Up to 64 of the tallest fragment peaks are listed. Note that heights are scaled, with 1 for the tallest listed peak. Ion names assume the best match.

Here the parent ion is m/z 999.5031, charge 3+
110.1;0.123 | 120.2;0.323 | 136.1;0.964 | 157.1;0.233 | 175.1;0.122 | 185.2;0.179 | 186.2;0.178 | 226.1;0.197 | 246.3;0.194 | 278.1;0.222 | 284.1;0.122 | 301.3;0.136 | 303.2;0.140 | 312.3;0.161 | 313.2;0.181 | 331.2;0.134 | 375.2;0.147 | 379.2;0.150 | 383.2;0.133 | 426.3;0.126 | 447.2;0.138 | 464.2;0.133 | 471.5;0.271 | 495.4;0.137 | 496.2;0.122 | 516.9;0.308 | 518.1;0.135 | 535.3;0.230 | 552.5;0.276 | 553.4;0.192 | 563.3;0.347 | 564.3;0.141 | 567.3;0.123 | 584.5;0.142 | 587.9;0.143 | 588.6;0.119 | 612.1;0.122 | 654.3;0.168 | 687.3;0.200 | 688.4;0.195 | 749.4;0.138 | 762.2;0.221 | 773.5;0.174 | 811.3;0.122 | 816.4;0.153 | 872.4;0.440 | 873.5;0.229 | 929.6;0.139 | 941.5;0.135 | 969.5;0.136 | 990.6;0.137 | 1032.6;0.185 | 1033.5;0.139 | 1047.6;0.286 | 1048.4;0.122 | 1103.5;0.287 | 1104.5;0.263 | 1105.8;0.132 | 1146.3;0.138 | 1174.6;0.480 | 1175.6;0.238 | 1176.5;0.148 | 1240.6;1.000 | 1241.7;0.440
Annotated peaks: no assignments
ID: unknown
Measured neutral mass: 2995.487 Da

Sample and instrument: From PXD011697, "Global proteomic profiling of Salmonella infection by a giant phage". The sample analysed here came from Salmonella phage SPN3US. Sample details: material: cells; medium: M9CA medium with glucose. Proteolysis was carried out with trypsin. The instrument in this experiment was Orbitrap Fusion Lumos. Fragment masses are of low resolution, good to about 0.5 m/z.